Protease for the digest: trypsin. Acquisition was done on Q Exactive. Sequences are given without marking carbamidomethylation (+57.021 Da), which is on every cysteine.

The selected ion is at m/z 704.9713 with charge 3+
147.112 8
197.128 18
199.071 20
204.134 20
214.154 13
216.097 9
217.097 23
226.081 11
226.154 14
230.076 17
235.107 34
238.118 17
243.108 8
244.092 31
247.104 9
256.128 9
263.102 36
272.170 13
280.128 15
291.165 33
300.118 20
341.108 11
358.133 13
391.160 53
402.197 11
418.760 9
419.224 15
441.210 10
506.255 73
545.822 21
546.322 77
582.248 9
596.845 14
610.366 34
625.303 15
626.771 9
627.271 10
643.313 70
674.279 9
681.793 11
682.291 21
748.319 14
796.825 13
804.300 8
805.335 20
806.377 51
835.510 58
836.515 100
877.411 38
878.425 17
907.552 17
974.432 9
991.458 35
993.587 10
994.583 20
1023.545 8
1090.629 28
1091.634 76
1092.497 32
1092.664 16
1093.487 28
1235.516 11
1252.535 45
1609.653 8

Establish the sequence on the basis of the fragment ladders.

The 3+ precursor at m/z 704.9713 corresponds to a neutral mass of 2111.892 Da.

Reading the y ions from the C-terminus, with water plus a proton (19.018) as the start:
y1 147.112: +128.094 = K
y2 204.134: +57.022 = G
y3 291.165: +87.031 = S
y4 419.224: +128.059 = Q
y5 506.255: +87.031 = S
y6 643.313: +137.058 = H
y7 806.377: +163.064 = Y
y8 877.411: +71.034 = A
y9 991.458: +114.047 = N
y10 1092.497: +101.039 = T
y11 1252.535: +160.038 = C(+57.02)
y ion 1609.653: +357.118 = a gap, left open
Last y -> MH+ (whole peptide): 503.25 = a gap, left open

From the N-terminus, the b series, with one proton (1.007) as its origin:
b2 263.102: +262.095 = tentatively D + F, or M + M, order unknown
b3 391.160: +128.058 = Q

From b 391.160, y 1609.653 and the neutral mass: 113.09 = L/I

The steps fix [gap 262.095]QL[gap 357.118]CTNAYHSQSGK, where a mass stands for residues that they leave open. Any L could be I.

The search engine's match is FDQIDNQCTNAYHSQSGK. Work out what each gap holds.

262.095 = FD (calculated 262.095)
357.118 = DNQ (calculated 357.128)
Peptide mass: 2111.897 Da (calculated).

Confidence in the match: very strong, 99%
Marked peaks:
| m/z | ion |
|---|---|
| 147.112 | y1 |
| 204.134 | y2 |
| 216.097 | int TN |
| 230.076 | int DN |
| 235.107 | a2 |
| 243.108 | int NQ |
| 244.092 | int DQ |
| 263.102 | b2 |
| 291.165 | y3 |
| 358.133 | int DNQ |
| 391.160 | b3 |
| 402.197 | y4-NH3 |
| 419.224 | y4 |
| 506.255 | y5 |
| 625.303 | y6-H2O |
| 626.771 | y11++ |
| 627.271 | y11++ isotope |
| 643.313 | y6 |
| 681.793 | y12-H2O++ |
| 682.291 | y12-NH3++ |
| 796.825 | y14-NH3++ |
| 805.335 | y14++ |
| 806.377 | y7 |
| 877.411 | y8 |
| 974.432 | y9-NH3 |
| 991.458 | y9 |
| 1092.497 | y10 |
| 1235.516 | y11-NH3 |
| 1252.535 | y11 |
| 1609.653 | y14 |